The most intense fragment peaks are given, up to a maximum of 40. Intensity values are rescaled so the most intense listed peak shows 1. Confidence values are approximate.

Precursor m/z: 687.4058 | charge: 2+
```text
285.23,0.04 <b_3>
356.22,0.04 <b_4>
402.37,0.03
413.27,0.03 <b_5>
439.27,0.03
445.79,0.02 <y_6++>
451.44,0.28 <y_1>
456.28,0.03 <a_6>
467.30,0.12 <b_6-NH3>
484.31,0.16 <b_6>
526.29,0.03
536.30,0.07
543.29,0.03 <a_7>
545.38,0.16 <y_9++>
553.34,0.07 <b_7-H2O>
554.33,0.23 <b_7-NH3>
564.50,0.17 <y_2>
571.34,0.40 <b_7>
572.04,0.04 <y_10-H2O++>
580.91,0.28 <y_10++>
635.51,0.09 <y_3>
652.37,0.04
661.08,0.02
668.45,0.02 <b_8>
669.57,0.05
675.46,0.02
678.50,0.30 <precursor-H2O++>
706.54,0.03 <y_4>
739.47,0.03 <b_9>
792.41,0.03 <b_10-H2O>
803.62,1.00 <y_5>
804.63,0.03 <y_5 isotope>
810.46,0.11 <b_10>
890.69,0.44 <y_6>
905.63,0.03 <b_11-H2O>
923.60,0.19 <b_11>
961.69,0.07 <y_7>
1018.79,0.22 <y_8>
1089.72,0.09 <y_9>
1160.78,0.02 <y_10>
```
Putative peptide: NVAAGASPAALK[TMTpro]
Match confidence: almost certain
Modifications: a TMTpro tag on K12; Theoretical neutral mass: 1372.7999 Da; Error: -2.1 ppm; Bonds covered: 10 of 11; Source protein: Chaperonin GroEL (groL, A0A5P2D3G8); Position in protein: 105-116; Protein's organism: Streptomyces venezuelae; Precursor neutral mass: 1372.797 Da; Residues the ladder does not order: N1-V2

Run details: The sample under study is from Streptomyces venezuelae. Sample conditions: strain: NRRL B-65442; material: mycelium from agar colonies; time: 5 days; mixed channels: wild type and mtrA deletion, each on MYM agar and R2YE agar; genome: NZ_CP018074.1. The peptides result from digestion with trypsin. Peptides were fragmented with CID and the spectra were recorded on Orbitrap Eclipse. Fragment masses are of low resolution, good to about 0.5 m/z.